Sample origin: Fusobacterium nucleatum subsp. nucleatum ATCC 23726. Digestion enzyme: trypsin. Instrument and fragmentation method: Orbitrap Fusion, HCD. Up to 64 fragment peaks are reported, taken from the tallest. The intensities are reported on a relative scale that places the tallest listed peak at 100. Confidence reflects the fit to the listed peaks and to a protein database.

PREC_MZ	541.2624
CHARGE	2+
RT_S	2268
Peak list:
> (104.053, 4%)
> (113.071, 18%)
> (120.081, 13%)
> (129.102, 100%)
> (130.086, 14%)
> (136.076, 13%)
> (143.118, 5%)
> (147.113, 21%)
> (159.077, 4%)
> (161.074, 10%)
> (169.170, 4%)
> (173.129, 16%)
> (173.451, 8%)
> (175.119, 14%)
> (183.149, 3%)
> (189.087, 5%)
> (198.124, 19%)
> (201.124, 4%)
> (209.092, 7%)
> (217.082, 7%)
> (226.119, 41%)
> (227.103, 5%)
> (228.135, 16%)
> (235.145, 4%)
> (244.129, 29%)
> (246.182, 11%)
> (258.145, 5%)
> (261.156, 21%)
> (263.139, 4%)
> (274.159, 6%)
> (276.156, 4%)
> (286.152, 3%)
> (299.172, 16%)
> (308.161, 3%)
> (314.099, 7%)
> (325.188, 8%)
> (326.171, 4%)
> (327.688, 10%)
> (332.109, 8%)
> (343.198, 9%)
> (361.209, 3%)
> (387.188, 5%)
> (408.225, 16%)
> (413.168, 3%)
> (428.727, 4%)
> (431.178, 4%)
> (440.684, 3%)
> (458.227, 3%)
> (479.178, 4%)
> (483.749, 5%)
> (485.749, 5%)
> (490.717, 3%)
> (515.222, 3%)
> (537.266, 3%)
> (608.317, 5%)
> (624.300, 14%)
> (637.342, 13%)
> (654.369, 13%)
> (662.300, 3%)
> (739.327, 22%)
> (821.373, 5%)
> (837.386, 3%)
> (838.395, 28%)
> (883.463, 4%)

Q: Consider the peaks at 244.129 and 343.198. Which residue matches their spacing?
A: Subtraction gives 99.069, which matches the residue mass of valine (V) (99.068).

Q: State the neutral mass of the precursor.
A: That works out to 1080.510 Da: (m/z − 1.00728) × 2.

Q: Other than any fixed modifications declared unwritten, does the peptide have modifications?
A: Yes. Modification entry: deamidation on N1.

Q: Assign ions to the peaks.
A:
129.102,y1-H2O
226.119,b2-H2O
244.129,b2
838.395,y7
739.327,y6
261.156,y2
147.113,y1
408.225,y3
624.300,y5
130.086,y1-NH3
120.081,immonium F
343.198,b3
325.188,b3-H2O
332.109,int. DSE
314.099,int. DSE-H2O
483.749,y8^2+
227.103,b2-NH3
821.373,b7
431.178,int. VDSE
326.171,b3-NH3
479.178,int. DSEF
458.227,b4
537.266,y4

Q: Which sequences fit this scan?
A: N(deam)KVDSEFNK (0.99)

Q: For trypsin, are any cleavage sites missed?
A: 1 missed, following K2.

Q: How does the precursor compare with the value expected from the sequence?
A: We calculate m/z 541.2617, so the error is +1.4 ppm.

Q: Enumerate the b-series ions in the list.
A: b2, b3, b4 and b7.

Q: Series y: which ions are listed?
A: y1, y2, y3, y4, y5, y6, y7 and y8.